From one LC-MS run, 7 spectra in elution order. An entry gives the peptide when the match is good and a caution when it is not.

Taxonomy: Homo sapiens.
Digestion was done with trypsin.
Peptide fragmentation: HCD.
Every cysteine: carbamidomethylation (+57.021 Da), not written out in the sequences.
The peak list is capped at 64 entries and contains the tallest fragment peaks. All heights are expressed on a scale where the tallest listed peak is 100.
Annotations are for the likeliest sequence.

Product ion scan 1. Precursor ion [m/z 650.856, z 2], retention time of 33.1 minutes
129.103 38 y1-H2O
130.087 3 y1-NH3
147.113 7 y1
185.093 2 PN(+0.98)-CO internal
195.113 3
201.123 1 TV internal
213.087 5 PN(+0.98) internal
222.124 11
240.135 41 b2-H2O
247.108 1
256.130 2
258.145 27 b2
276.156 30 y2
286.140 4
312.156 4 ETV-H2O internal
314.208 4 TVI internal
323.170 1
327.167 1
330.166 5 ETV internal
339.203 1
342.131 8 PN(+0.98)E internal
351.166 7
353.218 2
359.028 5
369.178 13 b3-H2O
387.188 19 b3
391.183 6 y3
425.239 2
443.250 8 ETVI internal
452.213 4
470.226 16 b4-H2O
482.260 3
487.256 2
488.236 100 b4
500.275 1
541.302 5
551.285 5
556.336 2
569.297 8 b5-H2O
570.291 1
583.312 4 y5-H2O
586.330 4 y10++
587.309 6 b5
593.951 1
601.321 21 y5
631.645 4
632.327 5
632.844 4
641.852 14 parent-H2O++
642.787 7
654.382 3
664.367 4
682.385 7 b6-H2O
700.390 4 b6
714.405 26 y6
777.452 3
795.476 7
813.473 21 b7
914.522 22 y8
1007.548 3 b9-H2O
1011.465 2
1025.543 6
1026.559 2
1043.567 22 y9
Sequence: EKETVIIPN(+0.98)EK (99%)

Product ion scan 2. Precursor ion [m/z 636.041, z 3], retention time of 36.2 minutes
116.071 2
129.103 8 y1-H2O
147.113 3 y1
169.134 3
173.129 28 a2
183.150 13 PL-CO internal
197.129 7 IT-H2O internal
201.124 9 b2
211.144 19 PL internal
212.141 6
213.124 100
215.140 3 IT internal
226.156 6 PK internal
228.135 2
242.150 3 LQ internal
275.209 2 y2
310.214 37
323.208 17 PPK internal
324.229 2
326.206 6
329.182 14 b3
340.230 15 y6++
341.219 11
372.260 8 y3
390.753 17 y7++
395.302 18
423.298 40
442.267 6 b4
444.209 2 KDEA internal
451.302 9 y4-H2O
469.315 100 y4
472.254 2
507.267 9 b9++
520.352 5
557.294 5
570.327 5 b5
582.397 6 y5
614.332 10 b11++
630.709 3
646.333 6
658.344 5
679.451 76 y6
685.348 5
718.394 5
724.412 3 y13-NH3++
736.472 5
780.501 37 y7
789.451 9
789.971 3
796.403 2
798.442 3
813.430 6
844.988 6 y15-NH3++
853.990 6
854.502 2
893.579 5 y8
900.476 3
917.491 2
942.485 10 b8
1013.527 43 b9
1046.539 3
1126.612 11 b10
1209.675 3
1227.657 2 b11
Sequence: SLQLQKDEAITPLPPKK (99%)

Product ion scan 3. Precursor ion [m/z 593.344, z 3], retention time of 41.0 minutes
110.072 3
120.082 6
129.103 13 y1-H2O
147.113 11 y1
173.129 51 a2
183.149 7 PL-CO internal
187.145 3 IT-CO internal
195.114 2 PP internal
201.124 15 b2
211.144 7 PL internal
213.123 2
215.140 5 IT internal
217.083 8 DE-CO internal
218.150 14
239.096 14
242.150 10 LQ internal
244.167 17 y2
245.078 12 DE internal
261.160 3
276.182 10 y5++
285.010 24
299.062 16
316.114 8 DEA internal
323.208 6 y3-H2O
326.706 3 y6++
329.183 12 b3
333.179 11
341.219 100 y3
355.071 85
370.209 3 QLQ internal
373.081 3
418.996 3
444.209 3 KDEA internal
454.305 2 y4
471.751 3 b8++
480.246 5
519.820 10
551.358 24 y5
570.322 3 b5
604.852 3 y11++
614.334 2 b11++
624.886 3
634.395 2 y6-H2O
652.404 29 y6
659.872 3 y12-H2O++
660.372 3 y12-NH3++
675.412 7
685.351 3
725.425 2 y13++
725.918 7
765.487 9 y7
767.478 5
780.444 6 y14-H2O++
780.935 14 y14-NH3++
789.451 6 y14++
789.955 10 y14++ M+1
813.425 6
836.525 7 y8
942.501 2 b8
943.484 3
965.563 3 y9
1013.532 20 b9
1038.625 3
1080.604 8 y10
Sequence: SLQLQKDEAITPLPPK (99%)

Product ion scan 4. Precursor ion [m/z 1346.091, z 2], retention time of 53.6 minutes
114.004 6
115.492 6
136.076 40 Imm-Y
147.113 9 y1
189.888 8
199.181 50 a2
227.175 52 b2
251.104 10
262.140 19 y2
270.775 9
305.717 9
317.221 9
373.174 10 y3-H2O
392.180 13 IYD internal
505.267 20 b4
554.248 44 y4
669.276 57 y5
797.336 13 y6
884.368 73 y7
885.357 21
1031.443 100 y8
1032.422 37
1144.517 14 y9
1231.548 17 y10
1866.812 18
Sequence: IIYDYGTDNFEESIFSQDYEDK (99%)

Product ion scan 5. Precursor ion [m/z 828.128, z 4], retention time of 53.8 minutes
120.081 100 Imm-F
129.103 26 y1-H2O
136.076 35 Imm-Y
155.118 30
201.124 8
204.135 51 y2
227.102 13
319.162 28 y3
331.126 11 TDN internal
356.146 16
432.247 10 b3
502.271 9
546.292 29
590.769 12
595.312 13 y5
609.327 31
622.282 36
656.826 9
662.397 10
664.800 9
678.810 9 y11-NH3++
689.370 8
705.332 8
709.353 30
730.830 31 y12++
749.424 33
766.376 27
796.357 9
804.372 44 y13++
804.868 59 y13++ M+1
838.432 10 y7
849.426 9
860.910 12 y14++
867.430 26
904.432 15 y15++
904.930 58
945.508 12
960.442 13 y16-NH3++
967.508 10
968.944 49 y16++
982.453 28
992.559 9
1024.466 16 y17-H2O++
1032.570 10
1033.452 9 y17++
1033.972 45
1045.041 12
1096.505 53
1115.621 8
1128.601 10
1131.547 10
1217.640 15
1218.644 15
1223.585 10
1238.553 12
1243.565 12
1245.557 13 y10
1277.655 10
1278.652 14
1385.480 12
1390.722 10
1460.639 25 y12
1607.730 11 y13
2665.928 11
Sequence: (+42.01)-IIYDYGTDNFEESIFSQDYEDKYLDGK (90%)

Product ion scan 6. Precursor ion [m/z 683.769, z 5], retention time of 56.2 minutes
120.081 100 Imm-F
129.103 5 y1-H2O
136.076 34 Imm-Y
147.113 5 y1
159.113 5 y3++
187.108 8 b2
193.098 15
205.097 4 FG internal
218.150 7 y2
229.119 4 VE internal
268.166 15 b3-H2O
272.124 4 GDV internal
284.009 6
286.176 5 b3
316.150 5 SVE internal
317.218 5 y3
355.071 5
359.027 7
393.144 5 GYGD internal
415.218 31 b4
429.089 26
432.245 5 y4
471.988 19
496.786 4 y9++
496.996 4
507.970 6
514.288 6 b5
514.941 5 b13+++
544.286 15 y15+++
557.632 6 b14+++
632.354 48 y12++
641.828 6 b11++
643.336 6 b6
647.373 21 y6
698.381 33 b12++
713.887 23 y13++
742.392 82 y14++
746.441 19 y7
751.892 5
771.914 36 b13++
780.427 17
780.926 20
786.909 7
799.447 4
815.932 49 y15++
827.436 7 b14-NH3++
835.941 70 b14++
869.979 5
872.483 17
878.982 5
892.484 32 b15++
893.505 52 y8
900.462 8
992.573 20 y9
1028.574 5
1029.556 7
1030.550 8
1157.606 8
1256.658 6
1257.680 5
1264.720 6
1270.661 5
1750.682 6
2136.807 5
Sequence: VSVEVEKPREELFQLFGYGDVVFVSKDVAK isolated at M+1 (90%)

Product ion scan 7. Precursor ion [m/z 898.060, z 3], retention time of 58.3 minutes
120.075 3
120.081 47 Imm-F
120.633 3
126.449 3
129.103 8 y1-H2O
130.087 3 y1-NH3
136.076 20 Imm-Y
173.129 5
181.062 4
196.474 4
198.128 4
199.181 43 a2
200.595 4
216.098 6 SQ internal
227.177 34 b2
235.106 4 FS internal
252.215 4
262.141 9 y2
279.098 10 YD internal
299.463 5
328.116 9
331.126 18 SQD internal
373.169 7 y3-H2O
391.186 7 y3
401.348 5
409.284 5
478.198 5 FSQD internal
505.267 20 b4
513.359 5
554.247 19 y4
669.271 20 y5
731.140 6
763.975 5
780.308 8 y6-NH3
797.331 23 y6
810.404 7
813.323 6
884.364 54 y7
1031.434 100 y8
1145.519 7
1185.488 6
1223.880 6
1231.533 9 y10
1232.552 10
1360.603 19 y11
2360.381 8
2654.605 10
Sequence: IIYDYGTDN(+0.98)FEESIFSQDYEDK (75%) or IIYDYGTDNFEESIFSQDYEDK isolated at M+1 (20%)